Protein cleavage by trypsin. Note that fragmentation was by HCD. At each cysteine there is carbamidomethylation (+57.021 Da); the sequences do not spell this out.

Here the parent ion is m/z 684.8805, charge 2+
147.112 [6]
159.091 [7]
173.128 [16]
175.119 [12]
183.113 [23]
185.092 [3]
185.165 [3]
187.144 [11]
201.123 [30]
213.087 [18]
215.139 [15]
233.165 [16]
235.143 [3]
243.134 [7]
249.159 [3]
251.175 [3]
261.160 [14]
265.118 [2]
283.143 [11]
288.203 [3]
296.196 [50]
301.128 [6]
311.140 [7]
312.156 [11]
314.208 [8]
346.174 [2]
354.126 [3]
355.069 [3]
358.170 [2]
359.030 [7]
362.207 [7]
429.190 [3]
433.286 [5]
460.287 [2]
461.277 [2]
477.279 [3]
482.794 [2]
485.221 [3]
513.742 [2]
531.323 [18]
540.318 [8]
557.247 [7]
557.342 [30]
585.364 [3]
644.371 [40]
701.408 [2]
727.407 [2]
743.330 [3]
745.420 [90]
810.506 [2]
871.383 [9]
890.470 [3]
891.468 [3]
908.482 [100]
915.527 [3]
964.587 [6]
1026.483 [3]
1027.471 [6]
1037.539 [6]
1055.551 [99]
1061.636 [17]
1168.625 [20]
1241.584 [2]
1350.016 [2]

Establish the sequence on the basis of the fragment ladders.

Precursor: m/z 684.8805; charge: 2+; neutral mass: 1367.746 Da.

The y-ion series, read from the C-terminus, with a start of 19.018 (water plus a proton):
y1 175.119: +156.101 = R
y2 288.203: +113.084 = L/I
y4 460.287: +172.084 = a gap that may be A + T (this step gives no order)
y5 557.342: +97.055 = P
y6 644.371: +87.029 = S
y7 745.420: +101.049 = T
y8 908.482: +163.062 = Y
y9 1055.551: +147.069 = F
y10 1168.625: +113.074 = L/I
Whole peptide (MH+) minus the last y ion: 200.13 = a gap that may be L/I + S, or T + V (this step gives no order)

For the b series, read from the N-terminus and start from a proton (1.007):
b2 201.123: +200.116 = a gap that may be L/I + S, or T + V (this step gives no order)
b3 314.208: +113.085 = L/I
b4 461.277: +147.069 = F

Result: {200.116}LFYTSP{172.084}LR, incomplete where a mass is shown. L is written for L/I.

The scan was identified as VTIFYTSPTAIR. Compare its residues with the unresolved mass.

200.116: VT, 200.116 by calculation
172.084: TA, 172.085 by calculation
Calculated mass 1367.745 Da; observed 1367.746 Da.

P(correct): 99%
What each peak is:
ion	m/z
y1 +R	175.119
y2 +I	288.203
y4 +TA	460.287
y5 +P	557.342
y6 +S	644.371
y7 +T	745.420
y8 +Y	908.482
y9 +F	1055.551
y10 +I	1168.625
b2 +VT	201.123
b3 +I	314.208
b4 +F	461.277
y5-NH3	540.318
y7-H2O	727.407
y8-H2O	890.470
y9-H2O	1037.539
b2-H2O	183.113
b3-H2O	296.196
b8-H2O	891.468
a2	173.128
internal SP	185.092
internal TI-CO	187.144
internal TI	215.139
internal IF-CO	233.165
internal IF	261.160
internal YT	265.118
internal FY-CO	283.143
internal FY	311.140
internal TIF	362.207
Likely also present: YHQQWQPDVLYVDPPGPKPEVLK, charge 4, m/z 684.11; its peaks: y1 147.112, b2 301.128, b3 429.190, b4 557.247, y5 585.364, b5 743.330, y7 810.506, b6 871.383, y9 964.587, y10 1061.636